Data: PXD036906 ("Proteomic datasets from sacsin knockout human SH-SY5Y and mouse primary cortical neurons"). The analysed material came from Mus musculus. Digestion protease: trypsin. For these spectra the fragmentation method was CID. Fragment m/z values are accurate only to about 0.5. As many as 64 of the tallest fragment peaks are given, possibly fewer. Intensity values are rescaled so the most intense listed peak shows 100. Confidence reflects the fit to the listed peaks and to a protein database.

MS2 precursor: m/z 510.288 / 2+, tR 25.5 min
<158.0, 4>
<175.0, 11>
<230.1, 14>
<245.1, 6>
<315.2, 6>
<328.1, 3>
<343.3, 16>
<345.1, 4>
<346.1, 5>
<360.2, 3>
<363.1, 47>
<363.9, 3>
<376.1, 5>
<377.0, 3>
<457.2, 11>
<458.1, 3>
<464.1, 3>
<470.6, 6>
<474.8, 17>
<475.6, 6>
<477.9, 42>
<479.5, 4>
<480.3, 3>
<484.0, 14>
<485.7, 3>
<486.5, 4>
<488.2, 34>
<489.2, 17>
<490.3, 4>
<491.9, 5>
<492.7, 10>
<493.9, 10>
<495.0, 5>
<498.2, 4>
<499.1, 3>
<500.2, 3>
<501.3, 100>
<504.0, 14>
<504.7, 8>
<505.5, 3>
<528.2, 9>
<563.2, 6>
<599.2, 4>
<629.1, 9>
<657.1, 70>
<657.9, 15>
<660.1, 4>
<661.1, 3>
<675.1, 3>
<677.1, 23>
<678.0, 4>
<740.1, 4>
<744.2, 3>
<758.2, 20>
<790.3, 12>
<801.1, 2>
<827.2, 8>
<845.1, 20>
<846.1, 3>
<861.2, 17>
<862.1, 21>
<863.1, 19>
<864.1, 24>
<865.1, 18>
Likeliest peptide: (tmt)-LNAETSR
How sure: high, 99%
Elemental formula: C39[13C]4H75N12[15N]O15
Explained intensity: 50%
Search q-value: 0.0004
Observed mass: 1018.561 Da
Fragment ions: y1 at 175.0 | y3 at 363.1 | y5 at 563.2 | y6 at 677.1 | b1 at 343.3 | b2 at 457.2 | b3 at 528.2 | b4 at 657.1 | b5 at 758.2 | b6 at 845.1 | y1-NH3 at 158.0 | y2-NH3 at 245.1 | y3-H2O at 345.1 | y3-NH3 at 346.1 | y6-NH3 at 660.1 | a1 at 315.2 | a3 at 500.2 | parent-H2O++ at 501.3 | y3 isotope at 363.9 | b2 isotope at 458.1 | b4 isotope at 657.9 | y6 isotope at 678.0 | b6 isotope at 846.1